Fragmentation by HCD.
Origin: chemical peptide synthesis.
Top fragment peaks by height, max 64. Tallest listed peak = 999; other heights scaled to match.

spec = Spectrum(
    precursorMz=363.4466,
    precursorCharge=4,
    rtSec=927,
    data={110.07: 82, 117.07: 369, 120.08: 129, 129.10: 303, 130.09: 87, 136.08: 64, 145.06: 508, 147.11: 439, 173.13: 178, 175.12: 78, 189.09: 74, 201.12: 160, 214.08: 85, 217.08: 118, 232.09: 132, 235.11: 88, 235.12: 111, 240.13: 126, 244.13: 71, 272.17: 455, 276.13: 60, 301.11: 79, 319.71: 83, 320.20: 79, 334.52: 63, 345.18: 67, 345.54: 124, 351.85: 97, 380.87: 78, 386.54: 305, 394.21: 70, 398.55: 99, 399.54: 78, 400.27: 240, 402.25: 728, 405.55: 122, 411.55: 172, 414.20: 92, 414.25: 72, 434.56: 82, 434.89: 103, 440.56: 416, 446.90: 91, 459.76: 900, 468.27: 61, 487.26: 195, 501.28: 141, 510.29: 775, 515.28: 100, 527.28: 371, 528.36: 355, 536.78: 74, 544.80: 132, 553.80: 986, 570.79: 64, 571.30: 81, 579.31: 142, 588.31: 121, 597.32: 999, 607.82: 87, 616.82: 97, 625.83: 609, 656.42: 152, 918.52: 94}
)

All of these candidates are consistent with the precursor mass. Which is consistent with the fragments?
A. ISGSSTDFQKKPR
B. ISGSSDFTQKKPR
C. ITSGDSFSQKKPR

Answer A: ISGSSTDFQKKPR.

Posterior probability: 0.99
Labelled peaks:
597.32	y10^2
553.80	y9^2
459.76	y7^2
510.29	y8^2
402.25	y6^2
625.83	y11^2
145.06	int SG
272.17	y2
117.07	int SG-CO
528.36	y4
400.27	y3
173.13	a2
201.12	b2
656.42	y5
501.28	y8-H2O^2
544.80	y9-H2O^2
232.09	int SGS
120.08	immonium F
240.13	b3-H2O
588.31	y10-H2O^2
217.08	int TD
398.55	y10^3
616.82	y11-H2O^2
918.52	y7
414.20	b5-H2O
214.08	int SGS-H2O
320.20	y5-NH3^2
175.12	y1
189.09	int ST
345.18	b4
276.13	int FQ